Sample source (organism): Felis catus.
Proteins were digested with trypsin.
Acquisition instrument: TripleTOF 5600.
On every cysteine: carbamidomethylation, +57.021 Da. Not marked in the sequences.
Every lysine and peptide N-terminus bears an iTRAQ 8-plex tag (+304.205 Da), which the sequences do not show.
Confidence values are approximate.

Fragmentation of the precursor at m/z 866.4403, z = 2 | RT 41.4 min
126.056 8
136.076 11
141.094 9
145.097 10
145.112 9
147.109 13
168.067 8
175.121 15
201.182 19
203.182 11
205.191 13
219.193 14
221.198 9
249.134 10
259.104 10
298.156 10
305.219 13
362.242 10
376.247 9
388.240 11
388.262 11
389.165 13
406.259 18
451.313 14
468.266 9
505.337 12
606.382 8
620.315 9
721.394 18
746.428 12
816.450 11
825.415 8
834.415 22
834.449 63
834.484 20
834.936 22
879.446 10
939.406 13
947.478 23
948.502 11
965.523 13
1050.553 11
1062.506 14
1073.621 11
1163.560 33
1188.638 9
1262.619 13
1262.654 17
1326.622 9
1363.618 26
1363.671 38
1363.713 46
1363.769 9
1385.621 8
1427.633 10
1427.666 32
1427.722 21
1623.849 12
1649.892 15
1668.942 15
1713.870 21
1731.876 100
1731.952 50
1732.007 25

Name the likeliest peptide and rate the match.
TVTDMLM(ox)TICAR (90%); else TVTDM(ox)LMTICAR (10%)
The doubt is over which residue is modified.

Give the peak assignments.
y1 (175.12), y3-NH3 (389.17), b1 (406.26), b2 (505.34), b3 (606.38), y5 (620.32), b4 (721.39), b5-H2O (834.45), y8-CH4SO (947.48), b6 (965.52), y9-CH4SO (1062.51), y10-CH4SO (1163.56), y11-CH4SO (1262.62), y11 (1326.62), precursor (1731.88)

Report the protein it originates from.
Talin 1 (TLN1, A0ABI7X3Y4), residues 107 to 118.

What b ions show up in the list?
b1, b2, b3, b4 and b6.

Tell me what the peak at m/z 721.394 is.
m/z 721.394 is labelled b4, which refers to the first 4 residues (TVTD), charge 1+.